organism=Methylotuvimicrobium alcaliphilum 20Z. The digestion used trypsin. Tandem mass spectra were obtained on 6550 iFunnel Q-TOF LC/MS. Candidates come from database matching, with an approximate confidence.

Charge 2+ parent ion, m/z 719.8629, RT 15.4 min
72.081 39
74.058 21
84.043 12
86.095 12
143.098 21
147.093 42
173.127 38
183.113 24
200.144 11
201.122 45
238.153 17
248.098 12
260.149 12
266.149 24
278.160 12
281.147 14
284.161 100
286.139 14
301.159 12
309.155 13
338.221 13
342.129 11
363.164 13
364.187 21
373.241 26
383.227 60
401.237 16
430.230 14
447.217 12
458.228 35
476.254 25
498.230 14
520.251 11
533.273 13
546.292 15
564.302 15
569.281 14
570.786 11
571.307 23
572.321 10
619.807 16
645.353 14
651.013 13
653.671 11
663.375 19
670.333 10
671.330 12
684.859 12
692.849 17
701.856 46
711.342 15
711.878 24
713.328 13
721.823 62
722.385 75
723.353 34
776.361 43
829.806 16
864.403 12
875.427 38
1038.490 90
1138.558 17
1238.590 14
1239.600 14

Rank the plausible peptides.
VTTVYVNEGPTMK (confident, 99%)

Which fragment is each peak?
284.161 -> b3-H2O, 1038.490 -> y9, 383.227 -> b4-H2O, 201.122 -> b2, 776.361 -> y7, 72.081 -> Imm-V, 875.427 -> y8, 173.127 -> a2, 373.241 -> a4, 476.254 -> y4, 183.113 -> b2-H2O, 364.187 -> TVY internal, 663.375 -> b6, 619.807 -> y11++, 401.237 -> b4, 564.302 -> b5, 546.292 -> b5-H2O, 711.342 -> precursor-NH3++, 1239.600 -> y11 iso1, 1238.590 -> y11, 645.353 -> b6-H2O, 569.281 -> y10++, 533.273 -> y5, 84.043 -> Imm-E-H2O, 670.333 -> y12++

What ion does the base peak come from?
m/z 284.161: b3-H2O, the first 3 residues (VTT), charge 1+ after loss of water.

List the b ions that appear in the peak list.
b2, b4, b5 and b6.

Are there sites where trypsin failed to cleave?
Count: 0.

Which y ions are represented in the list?
y4, y5, y7, y8, y9, y10, y11 and y12.